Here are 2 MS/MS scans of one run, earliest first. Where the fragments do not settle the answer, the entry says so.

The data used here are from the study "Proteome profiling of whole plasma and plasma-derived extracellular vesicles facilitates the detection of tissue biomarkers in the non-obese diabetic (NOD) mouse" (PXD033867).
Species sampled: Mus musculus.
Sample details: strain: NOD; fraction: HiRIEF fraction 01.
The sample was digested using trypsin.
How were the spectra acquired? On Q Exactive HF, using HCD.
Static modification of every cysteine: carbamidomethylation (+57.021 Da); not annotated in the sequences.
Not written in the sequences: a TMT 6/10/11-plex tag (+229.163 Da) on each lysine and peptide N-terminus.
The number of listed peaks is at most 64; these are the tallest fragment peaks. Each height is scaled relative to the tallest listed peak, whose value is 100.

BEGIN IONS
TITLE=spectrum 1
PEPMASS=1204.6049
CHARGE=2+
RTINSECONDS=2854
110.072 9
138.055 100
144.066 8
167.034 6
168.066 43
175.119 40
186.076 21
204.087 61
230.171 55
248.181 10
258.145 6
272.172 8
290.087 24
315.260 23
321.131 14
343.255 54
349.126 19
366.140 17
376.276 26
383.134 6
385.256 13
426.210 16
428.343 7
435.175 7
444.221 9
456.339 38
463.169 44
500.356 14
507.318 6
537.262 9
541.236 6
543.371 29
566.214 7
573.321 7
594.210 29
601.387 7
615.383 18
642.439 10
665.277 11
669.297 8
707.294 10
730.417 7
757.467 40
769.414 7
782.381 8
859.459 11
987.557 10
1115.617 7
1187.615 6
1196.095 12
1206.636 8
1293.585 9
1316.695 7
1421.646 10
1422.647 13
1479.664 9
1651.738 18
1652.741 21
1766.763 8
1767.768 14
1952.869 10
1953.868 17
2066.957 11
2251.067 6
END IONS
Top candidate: LISVDTEQSNFYLQN[Ammonia-loss]GPDR
Probability: 70%
Observed mass: 2407.195 Da
Peak labels: {"y1": 175.119, "intact tag": 230.171, "a1": 315.260, "b1": 343.255, "y4-H2O": 426.210, "a2": 428.343, "y4": 444.221, "b2": 456.339, "y5": 541.236, "b3": 543.371, "b4": 642.439, "y6": 669.297, "b5": 757.467, "y7": 782.381, "b7": 987.557, "b8": 1115.617, "p-NH3++": 1196.095, "y11": 1293.585, "b10": 1316.695, "y12": 1421.646, "y12 iso1": 1422.647, "y14": 1651.738, "y14 iso1": 1652.741, "y15": 1766.763, "y15 iso1": 1767.768, "y17": 1952.869, "y17 iso1": 1953.868}

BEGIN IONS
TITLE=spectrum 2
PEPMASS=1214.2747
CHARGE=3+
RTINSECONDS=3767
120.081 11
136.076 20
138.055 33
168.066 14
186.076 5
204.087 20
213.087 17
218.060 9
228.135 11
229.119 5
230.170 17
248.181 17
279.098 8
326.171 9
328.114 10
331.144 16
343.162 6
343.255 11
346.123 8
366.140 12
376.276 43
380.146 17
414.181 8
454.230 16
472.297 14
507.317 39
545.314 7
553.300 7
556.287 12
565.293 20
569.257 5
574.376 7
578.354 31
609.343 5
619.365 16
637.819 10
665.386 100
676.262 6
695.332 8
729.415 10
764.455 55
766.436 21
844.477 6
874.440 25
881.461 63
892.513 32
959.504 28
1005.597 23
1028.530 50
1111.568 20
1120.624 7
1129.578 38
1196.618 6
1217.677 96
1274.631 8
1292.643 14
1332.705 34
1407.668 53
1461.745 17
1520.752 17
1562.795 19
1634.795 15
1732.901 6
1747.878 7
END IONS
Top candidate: LEFFDFTYDLNLCGLTEDPDLQVSAMK via the M+1 peak
Probability: 99%
PTMs: only the fixed ones
Bond coverage: 25 of 26
Observed mass: 3639.802 Da (M+1 peak)
Order not fixed by the main ion series: G14-L15
Peak labels: {"imm(F)": 120.081, "imm(Y)": 136.076, "internal-DP": 213.087, "internal-CG": 218.060, "internal-LN": 228.135, "internal-DL": 229.119, "intact tag": 230.170, "internal-YD": 279.098, "internal-PDL": 326.171, "internal-DPD": 328.114, "internal-LCG": 331.144, "internal-DLN": 343.162, "b1": 343.255, "internal-TED": 346.123, "y1": 376.276, "internal-TYD": 380.146, "internal-PDLQ": 454.230, "b2": 472.297, "y2": 507.317, "internal-PDLQV": 553.300, "y3": 578.354, "y9++": 609.343, "b3": 619.365, "y4": 665.386, "y5": 764.455, "b4": 766.436, "b5": 881.461, "y6": 892.513, "y7": 1005.597, "b6": 1028.530, "b7-H2O": 1111.568, "y8": 1120.624, "b7": 1129.578, "y9": 1217.677, "b8-H2O": 1274.631, "b8": 1292.643, "y10": 1332.705, "b9": 1407.668, "y11": 1461.745, "b10": 1520.752, "y12": 1562.795, "b11": 1634.795, "y14": 1732.901, "b12": 1747.878}